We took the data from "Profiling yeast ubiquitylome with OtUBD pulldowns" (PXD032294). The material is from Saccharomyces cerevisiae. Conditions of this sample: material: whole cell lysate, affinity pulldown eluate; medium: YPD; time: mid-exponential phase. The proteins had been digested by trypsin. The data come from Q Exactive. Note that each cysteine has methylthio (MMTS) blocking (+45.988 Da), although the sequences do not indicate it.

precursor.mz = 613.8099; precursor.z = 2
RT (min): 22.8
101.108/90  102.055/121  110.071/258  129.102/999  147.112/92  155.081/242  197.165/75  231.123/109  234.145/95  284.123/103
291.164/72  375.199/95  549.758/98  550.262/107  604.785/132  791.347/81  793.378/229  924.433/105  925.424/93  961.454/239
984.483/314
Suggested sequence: KHGIDVSDNNK
Estimated probability: 0.99
PTMs: none
Formula: C50H83N17O19
Calculated monoisotopic mass: 1225.6051 Da
Mass error: +0.1 ppm
Intensity explained: 55%
Protein match: Endoplasmic reticulum chaperone BiP (KAR2, P16474)
Measured neutral mass: 1225.605 Da
Residues whose order the peaks leave open: G3-I4, D5-D8
Peak identities: 129.102 -> y1-H2O, 110.071 -> immonium H, 961.454 -> y9, 550.262 -> y10²⁺+i, 549.758 -> y10²⁺, 375.199 -> y3, 147.112 -> y1, 101.108 -> a1, 791.347 -> y7